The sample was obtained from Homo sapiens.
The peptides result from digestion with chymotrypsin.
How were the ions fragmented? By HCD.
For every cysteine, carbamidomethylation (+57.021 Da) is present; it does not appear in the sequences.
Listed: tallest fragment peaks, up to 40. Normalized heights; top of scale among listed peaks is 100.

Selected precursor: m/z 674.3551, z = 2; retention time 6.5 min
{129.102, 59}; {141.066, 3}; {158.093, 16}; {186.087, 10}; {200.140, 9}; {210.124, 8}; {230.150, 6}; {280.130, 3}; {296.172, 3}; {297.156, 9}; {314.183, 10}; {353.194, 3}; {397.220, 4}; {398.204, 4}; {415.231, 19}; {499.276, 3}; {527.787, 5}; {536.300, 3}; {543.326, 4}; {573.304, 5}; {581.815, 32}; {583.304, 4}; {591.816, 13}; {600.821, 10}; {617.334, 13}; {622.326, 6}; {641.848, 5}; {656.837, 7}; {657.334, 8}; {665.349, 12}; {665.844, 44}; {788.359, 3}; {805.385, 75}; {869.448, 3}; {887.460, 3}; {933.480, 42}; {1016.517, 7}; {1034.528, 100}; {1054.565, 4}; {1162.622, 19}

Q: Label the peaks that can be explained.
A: y8 1034.528, y6 805.385, parent-NH3²⁺ 665.844, y7 933.480, y9²⁺ 581.815, y9 1162.622, b4 415.231, a2 158.093, b10²⁺ 591.816, y10²⁺ 617.334, parent-H2O²⁺ 665.349, b2 186.087, b3 314.183, b3-NH3 297.156, internal-AK 200.140, y8-H2O 1016.517, internal-KT 230.150, b9²⁺ 527.787, y9-NH3²⁺ 573.304, b9 1054.565, b4-H2O 397.220, b10-NH3²⁺ 583.304, b4-NH3 398.204, b5 543.326, y6-NH3 788.359, b3-H2O 296.172

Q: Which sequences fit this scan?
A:
  NAKTKPREEQF, probability 99%